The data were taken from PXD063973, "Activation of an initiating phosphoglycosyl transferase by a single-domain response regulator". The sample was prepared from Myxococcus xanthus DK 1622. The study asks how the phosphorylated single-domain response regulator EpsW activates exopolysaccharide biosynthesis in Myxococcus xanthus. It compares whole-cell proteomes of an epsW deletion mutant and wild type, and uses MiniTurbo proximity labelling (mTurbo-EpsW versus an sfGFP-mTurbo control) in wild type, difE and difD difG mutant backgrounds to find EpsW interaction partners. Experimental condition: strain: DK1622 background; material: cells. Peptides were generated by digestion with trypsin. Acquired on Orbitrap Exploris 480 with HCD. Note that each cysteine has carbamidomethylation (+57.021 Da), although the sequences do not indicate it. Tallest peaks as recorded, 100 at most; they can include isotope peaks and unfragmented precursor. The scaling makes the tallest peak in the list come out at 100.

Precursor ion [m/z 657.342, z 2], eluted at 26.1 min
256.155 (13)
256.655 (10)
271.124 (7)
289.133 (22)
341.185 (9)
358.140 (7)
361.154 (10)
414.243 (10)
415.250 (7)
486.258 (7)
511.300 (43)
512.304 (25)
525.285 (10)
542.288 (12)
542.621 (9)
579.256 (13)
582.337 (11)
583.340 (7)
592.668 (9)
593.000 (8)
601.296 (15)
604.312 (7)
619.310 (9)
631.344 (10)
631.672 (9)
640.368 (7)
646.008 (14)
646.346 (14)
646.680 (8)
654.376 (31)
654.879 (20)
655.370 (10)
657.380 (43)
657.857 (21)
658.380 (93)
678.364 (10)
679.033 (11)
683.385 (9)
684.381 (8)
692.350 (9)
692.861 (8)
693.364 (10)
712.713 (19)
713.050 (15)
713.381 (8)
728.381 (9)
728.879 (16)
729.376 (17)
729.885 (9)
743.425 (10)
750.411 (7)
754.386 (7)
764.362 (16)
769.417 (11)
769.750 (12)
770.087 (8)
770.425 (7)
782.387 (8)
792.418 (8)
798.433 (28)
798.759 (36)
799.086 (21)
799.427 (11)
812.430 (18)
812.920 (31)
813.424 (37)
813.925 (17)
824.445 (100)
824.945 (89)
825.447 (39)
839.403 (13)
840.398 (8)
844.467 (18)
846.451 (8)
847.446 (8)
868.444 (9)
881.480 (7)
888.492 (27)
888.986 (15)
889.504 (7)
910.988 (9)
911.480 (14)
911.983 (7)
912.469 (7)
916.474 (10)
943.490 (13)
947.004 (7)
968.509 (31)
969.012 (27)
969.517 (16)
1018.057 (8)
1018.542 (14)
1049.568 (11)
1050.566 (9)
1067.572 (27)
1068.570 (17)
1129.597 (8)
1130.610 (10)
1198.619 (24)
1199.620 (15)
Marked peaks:
  511.300 b_5
  512.304 b_5+i
  525.285 b_11-18(2+)
  1049.568 b_11-18
  1050.566 b_11-18+i
  1067.572 b_11
  1068.570 b_11+i
  1198.619 b_12
  1199.620 b_12+i
Sequences that fit:
#1 VKDPALAGDLSMP | 80%
Measured neutral mass: 1312.669 Da